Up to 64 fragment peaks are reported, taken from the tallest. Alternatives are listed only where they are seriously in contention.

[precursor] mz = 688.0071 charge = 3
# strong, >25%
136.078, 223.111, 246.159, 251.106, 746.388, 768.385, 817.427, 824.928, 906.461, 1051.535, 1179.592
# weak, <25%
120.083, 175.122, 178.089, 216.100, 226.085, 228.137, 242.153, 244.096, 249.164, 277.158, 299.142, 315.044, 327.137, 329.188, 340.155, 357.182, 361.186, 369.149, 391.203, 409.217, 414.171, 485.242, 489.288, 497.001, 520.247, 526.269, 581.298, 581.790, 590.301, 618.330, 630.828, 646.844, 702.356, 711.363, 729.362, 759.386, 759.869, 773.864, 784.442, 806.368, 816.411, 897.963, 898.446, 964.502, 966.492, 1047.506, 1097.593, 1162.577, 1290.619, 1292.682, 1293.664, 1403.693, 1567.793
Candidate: SYYLNEIQSFAGAEKDAR
Confidence in the match: 99%
Alternatives: none
Calculated monoisotopic mass: 2060.9803 Da
Precursor error: +9.3 ppm
Intensity explained: 92%
Bonds covered: 15 of 17
Organism: Homo sapiens
Precursor neutral mass: 2060.999 Da
Residues the ladder does not order: S1-Y2, G12-A13
Ions assigned:
| m/z | ion |
|---|---|
| 120.083 | imm. F |
| 136.078 | imm. Y |
| 175.122 | y1 |
| 216.100 | internal-QS |
| 223.111 | a2 |
| 226.085 | internal-NE-H2O |
| 228.137 | internal-LN |
| 242.153 | internal-IQ |
| 244.096 | internal-NE |
| 246.159 | y2 |
| 249.164 | internal-YL-CO |
| 251.106 | b2 |
| 277.158 | internal-YL |
| 299.142 | internal-YY-CO |
| 327.137 | internal-YY |
| 329.188 | internal-IQS |
| 357.182 | internal-LNE |
| 361.186 | y3 |
| 391.203 | internal-YLN |
| 409.217 | y8++ |
| 414.171 | b3 |
| 485.242 | internal-NEIQ |
| 489.288 | y4 |
| 520.247 | internal-YLNE |
| 526.269 | y10++ |
| 581.298 | y11-H2O++ |
| 581.790 | y11-NH3++ |
| 590.301 | y11++ |
| 618.330 | y5 |
| 646.844 | y12++ |
| 702.356 | y13-H2O++ |
| 711.363 | y13++ |
| 729.362 | y7-NH3 |
| 746.388 | y7 |
| 759.386 | y14-H2O++ |
| 759.869 | y14-NH3++ |
| 768.385 | y14++ |
| 816.411 | y15-NH3++ |
| 817.427 | y8 |
| 824.928 | y15++ |
| 906.461 | y16++ |
| 964.502 | y9 |
| 1051.535 | y10 |
| 1162.577 | y11-NH3 |
| 1179.592 | y11 |
| 1292.682 | y12 |

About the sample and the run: Source organism: Homo sapiens. Peptides were generated by digestion with trypsin. Fragmentation method: HCD.